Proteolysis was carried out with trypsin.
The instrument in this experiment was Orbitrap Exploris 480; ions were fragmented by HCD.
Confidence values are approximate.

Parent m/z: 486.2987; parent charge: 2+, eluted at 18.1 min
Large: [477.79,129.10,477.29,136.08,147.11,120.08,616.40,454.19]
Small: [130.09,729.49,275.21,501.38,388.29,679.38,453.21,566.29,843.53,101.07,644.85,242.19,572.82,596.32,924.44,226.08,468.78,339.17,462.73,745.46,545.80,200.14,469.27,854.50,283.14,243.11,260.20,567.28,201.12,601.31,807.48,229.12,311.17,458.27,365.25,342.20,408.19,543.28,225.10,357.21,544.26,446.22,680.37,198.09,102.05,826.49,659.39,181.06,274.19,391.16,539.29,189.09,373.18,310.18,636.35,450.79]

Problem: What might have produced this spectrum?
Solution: {"QNLDILKK": "99%"}

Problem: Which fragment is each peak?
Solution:
101.07 a1
129.10 y1-H2O
130.09 y1-NH3
147.11 y1
201.12 LD-CO internal
225.10 b2-H2O
226.08 b2-NH3
229.12 LD internal
242.19 LK internal
243.11 b2
275.21 y2
339.17 b3-NH3
342.20 LDI internal
365.25 y6 2+
388.29 y3
453.21 b4-H2O
454.19 b4-NH3
477.29 parent-H2O 2+
477.79 parent-NH3 2+
501.38 y4
566.29 b5-H2O
567.28 b5-NH3
616.40 y5
679.38 b6-H2O
729.49 y6
843.53 y7

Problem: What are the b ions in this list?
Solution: b2.

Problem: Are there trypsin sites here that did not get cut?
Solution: The count is 1, after K7.

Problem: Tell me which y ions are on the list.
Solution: y1, y2, y3, y4, y5, y6 and y7.

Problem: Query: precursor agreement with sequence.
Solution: Error in ppm: +1.8 (calculated m/z 486.2978).